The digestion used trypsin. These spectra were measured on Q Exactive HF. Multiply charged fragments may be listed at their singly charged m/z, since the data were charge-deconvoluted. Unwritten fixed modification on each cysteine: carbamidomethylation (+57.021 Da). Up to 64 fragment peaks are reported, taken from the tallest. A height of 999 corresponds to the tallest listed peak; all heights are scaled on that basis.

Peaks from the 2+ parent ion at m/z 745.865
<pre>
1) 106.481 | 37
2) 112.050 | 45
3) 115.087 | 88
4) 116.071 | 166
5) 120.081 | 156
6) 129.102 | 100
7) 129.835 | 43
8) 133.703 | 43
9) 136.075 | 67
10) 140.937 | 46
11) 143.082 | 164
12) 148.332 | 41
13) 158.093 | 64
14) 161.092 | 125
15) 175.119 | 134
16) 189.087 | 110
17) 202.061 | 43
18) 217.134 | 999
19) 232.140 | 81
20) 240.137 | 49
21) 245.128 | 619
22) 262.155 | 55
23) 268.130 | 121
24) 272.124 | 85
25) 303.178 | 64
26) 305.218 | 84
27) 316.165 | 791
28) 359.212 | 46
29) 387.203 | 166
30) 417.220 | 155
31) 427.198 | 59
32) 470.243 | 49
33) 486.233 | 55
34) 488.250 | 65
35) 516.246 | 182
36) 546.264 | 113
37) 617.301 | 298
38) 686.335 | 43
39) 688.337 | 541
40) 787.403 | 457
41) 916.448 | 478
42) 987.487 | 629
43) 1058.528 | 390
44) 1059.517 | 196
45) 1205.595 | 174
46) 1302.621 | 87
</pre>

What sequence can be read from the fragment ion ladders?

Precursor at m/z 745.865 and 2+, hence neutral mass 1489.715 Da.

With water plus a proton (19.018) as the starting point, the y ladder from the C-terminus reads:
y1 175.119: +156.101 = R
y2 232.140: +57.021 = G
y3 303.178: +71.038 = A
y4 417.220: +114.042 = N
y5 546.264: +129.044 = E
y6 617.301: +71.037 = A
y7 688.337: +71.036 = A
y8 787.403: +99.066 = V
y9 916.448: +129.045 = a mass that would fit E
y10 987.487: +71.039 = A
y11 1058.528: +71.041 = A
y12 1205.595: +147.067 = F
Delta (MH+ - last y): 285.13 = a gap that fits E + R (order open)

These steps get as far as [285.13]FAA[129.045]VAAENAGR, leaving the gaps open.

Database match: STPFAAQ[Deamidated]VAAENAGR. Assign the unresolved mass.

285.13 = STP (calculated 285.132)
129.045 = Q[Deamidated] (calculated 129.043)
The whole peptide comes to 1489.716 Da, against 1489.715 measured.

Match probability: 99%
Peak assignments:
m/z 115.09: internal AA-CO
m/z 120.08: imm(F)
m/z 143.08: internal AA
m/z 158.09: y1-NH3
m/z 161.09: a2
m/z 175.12: y1
m/z 189.09: b2
m/z 217.13: internal PF-CO
m/z 232.14: y2
m/z 245.13: internal PF
m/z 268.13: b3-H2O
m/z 272.12: internal AAQ[Deamidated]
m/z 303.18: y3
m/z 316.17: internal PFA
m/z 387.20: internal PFAA
m/z 417.22: y4
m/z 486.23: b5-H2O
m/z 516.25: internal PFAAQ[Deamidated]
m/z 546.26: y5
m/z 617.30: y6
m/z 688.34: y7
m/z 787.40: y8
m/z 916.45: y9
m/z 987.49: y10
m/z 1058.53: y11
m/z 1205.60: y12